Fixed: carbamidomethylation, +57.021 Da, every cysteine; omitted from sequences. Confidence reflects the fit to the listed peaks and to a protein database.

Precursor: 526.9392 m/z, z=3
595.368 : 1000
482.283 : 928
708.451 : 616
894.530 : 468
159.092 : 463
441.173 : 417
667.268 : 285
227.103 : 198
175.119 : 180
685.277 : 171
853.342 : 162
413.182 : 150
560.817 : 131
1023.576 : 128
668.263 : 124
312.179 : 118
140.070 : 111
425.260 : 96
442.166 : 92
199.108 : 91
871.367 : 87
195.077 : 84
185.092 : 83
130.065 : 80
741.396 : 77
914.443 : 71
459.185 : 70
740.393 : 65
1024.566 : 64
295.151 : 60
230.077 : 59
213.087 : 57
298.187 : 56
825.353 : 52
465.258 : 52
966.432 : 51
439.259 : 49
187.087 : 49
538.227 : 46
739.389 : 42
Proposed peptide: QTGGDPEWLLGLHR - high, 99%
Mods: none
Molecular formula: C70H107N21O21
Precursor mass error: +0.5 ppm
Share of listed intensity explained: 86%
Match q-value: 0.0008
Taxon: Homo sapiens
Measured neutral mass: 1577.796 Da
Order taken from the database: Q1-D5
Matched peaks:
595.368,y5
482.283,y4
708.451,y6
894.530,y7
159.092,immonium W
441.173,b5-H2O
667.268,b7-H2O
227.103,internal PE
175.119,y1
685.277,b7
853.342,b8-H2O
413.182,internal PEW
560.817,y9^2
1023.576,y8
312.179,y2
425.260,y3
199.108,internal PE-CO
871.367,b8
459.185,b5
295.151,y2-NH3
230.077,internal GGD
213.087,b2-NH3
298.187,y5^2
465.258,y4-NH3
966.432,b9-H2O
439.259,y7-NH3^2
538.227,b6-H2O

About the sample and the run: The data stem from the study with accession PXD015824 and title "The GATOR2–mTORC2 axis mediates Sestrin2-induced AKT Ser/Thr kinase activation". Organism(s): Homo sapiens. Recorded for this sample: strain: HepG2; material: cell lysate; extract: anti-Flag pull-down; time: 24 h after adenovirus. Enzyme: trypsin. Note that the data were acquired on Orbitrap Fusion with HCD fragmentation.